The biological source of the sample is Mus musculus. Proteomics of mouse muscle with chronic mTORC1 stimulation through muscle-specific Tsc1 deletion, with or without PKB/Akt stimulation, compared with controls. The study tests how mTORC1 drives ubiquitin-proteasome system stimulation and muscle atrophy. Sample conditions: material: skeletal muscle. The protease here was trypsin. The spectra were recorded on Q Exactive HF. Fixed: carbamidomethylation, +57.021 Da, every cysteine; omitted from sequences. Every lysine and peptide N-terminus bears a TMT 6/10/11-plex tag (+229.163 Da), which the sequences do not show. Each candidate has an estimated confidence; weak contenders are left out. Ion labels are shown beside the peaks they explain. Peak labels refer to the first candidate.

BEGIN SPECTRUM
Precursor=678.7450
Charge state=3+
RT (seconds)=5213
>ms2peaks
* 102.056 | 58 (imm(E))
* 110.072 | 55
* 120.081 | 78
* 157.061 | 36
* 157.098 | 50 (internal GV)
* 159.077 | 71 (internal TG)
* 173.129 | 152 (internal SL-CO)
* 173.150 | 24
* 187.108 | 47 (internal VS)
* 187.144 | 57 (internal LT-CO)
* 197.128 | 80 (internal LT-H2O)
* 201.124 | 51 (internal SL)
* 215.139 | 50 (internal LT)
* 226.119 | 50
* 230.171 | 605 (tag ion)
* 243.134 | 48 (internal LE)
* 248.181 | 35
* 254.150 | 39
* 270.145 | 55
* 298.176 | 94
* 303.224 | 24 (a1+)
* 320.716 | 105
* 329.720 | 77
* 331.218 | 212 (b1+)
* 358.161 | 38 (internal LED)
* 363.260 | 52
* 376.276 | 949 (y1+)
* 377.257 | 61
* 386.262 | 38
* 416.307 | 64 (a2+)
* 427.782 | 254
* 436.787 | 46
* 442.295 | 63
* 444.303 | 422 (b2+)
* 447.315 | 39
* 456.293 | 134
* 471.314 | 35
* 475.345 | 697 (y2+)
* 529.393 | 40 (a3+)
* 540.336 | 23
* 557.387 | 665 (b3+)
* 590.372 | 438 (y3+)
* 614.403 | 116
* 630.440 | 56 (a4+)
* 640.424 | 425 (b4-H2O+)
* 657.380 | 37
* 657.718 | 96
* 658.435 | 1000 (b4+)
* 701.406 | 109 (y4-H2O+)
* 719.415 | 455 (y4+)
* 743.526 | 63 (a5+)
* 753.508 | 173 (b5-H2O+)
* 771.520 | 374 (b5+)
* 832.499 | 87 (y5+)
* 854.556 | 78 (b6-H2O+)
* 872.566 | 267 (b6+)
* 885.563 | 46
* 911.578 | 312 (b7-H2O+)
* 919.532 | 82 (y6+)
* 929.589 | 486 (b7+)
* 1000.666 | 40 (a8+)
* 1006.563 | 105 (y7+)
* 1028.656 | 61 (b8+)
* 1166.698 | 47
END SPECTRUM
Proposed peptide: TILTLTGVSSLEDVK (very strong)
PTMs: only the fixed ones; Molecular formula: C85[13C]8H162N18[15N]2O29; Share of listed intensity explained: 84%; Cleavages seen: 14 of 14; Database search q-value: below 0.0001; From protein: Glycerol-3-phosphate phosphatase (Pgp, Q8CHP8); Residues: 276-290; Measured neutral mass: 2033.213 Da; Order not shown by the fragments: none